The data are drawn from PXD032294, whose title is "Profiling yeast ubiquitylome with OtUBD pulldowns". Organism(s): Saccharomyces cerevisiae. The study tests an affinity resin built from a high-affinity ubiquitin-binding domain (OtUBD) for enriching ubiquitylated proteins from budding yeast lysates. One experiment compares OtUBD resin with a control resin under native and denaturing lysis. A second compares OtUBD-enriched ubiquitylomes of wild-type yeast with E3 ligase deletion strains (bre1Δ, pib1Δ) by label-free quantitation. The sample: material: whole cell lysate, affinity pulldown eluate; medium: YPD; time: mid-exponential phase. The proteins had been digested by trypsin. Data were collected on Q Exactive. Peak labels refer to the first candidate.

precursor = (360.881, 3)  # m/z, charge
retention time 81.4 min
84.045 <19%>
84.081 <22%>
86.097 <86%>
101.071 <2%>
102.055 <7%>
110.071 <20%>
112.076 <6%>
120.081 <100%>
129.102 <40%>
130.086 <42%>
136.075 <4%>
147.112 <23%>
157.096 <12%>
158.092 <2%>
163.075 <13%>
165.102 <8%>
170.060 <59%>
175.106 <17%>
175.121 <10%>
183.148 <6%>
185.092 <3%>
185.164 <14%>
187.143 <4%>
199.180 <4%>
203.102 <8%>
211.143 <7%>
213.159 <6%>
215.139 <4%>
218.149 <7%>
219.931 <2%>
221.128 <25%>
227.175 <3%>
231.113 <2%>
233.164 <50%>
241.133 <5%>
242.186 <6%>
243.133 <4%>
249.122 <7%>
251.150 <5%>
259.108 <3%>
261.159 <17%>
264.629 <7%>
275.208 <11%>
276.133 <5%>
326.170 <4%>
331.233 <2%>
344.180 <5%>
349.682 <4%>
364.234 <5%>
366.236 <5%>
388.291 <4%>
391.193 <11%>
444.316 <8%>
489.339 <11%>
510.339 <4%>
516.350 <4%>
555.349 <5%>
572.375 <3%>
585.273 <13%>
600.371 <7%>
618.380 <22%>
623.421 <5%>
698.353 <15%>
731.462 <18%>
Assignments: imm E-H2O at 84.045; imm K-NH3 at 84.081; imm L/I at 86.097; imm E at 102.055; imm F at 120.081; y1-H2O at 129.102; y1-NH3 at 130.086; y1 at 147.112; a2 at 175.106; b2-H2O at 185.092; int(TL-CO) at 187.143; b2 at 203.102; int(TL) at 215.139; int(TF-CO) at 221.128; int(TF-H2O) at 231.113; int(FL-CO) at 233.164; int(LK) at 242.186; int(LE) at 243.133; int(TF) at 249.122; int(FL) at 261.159; y2 at 275.208; int(LET-H2O) at 326.170; int(LET) at 344.180; y6++ at 366.236; y3 at 388.291; y4 at 489.339; y5-H2O at 600.371; y5 at 618.380; y6 at 731.462
Proposed sequence: TTFLETLKK
Certainty: secure
Modified residues: none; Formula: C50H85N11O15; Explained intensity: 67%; Cleavages seen: 7 of 8; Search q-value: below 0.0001; Organism: Saccharomyces cerevisiae